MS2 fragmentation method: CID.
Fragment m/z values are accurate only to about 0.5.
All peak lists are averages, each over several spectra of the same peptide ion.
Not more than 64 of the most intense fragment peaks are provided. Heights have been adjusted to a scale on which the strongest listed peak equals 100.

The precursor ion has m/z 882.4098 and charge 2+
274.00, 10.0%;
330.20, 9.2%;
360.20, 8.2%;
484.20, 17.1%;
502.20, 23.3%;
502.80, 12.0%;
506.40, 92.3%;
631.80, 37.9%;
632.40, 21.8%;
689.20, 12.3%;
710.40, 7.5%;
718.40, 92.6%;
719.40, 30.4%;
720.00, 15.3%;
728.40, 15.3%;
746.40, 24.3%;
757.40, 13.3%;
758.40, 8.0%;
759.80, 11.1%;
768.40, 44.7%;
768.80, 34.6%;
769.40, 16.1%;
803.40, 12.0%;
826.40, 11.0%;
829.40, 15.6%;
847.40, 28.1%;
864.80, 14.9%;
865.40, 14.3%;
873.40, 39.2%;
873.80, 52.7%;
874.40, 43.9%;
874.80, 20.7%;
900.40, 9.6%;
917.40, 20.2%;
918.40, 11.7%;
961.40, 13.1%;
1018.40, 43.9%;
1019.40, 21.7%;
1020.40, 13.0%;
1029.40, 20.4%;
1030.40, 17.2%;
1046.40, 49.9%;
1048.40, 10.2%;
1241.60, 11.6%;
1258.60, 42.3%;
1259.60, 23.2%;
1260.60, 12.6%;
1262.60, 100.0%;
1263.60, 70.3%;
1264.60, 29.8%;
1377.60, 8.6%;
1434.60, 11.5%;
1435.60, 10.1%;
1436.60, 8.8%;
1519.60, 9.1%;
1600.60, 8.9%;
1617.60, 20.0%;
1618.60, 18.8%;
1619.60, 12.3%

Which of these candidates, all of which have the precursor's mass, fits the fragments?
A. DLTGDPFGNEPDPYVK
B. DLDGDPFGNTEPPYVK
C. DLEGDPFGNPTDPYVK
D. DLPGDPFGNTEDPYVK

A, which is DLTGDPFGNEPDPYVK. Matched ions (b and y): 19 for A, 6 for B, 4 for C and 5 for D.

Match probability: 99%
Ion assignments: 506.40 y4, 718.40 y6, 847.40 y7, 961.40 y8, 1018.40 y9, 1262.60 y11, 631.80 y11 2+, 1377.60 y12, 1434.60 y13, 768.40 y14 2+, 330.20 b3, 502.20 b5, 746.40 b7, 803.40 b8, 917.40 b9, 1046.40 b10, 1258.60 b12, 1617.60 b15, 829.40 y7-H2O, 484.20 b5-H2O, 728.40 b7-H2O, 900.40 b9-NH3, 1029.40 b10-NH3, 1600.60 b15-NH3, 873.80 prec-H2O 2+, 719.40 y6 M+1, 918.40 b9 M+1, 1019.40 y9 M+1, 1259.60 b12 M+1, 1263.60 y11 M+1, 1435.60 y13 M+1, 1618.60 b15 M+1